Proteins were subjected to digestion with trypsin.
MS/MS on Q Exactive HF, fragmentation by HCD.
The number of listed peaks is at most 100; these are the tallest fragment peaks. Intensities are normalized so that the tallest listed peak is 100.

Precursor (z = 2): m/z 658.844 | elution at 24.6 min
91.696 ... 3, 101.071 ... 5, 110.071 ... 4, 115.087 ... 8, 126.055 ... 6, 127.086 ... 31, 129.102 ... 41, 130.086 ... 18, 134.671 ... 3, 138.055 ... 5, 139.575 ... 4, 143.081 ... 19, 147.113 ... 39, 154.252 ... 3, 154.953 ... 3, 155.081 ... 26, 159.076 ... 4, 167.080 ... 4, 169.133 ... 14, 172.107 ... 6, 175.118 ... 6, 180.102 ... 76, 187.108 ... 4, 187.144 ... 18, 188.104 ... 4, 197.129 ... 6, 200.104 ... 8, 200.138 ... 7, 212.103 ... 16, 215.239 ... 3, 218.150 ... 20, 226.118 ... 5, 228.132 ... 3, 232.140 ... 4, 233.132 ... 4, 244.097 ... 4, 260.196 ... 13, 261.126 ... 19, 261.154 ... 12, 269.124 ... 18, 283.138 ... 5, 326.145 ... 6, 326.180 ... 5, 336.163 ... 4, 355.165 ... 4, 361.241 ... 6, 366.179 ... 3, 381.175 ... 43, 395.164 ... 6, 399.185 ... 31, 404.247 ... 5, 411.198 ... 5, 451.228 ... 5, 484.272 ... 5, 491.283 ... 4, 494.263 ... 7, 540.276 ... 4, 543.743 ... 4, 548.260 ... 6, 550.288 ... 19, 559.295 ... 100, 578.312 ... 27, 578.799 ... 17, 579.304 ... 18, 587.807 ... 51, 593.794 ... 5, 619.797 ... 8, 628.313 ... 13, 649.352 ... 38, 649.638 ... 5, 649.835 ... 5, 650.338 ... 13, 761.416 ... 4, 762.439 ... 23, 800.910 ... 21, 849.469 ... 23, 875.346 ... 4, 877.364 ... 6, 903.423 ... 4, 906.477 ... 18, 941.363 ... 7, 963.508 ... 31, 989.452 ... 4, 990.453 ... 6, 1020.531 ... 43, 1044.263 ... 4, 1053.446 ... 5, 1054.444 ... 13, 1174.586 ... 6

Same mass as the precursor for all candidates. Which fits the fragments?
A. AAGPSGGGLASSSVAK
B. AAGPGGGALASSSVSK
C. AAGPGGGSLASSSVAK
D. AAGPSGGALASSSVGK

C, that is, AAGPGGGSLASSSVAK. Per candidate, the matched b and y ions number 13 for A, 11 for B, 15 for C and 7 for D.

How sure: 0.99
Peaks accounted for:
ion	m/z
y1	147.113
y2	218.150
y4	404.247
y5	491.283
y6	578.312
y7	649.352
y8	762.439
y9	849.469
y11	963.508
y12	1020.531
y13^2+	559.295
y14^2+	587.807
b2	143.081
b3	200.104
b6	411.198
y1-H2O	129.102
y1-NH3	130.086
y2-H2O	200.138
y13-H2O^2+	550.288
y14-H2O^2+	578.799
b5-H2O	336.163
a2	115.087
a3	172.107
prec-H2O^2+	649.835
int(GP-CO)	127.086
int(GP)	155.081
int(AS)	159.076
int(SV)	187.108
int(GPG)	212.103
int(AGP)	226.118
int(GPGG)	269.124
int(AGPG)	283.138
y14-H2O^2+ 13C	579.304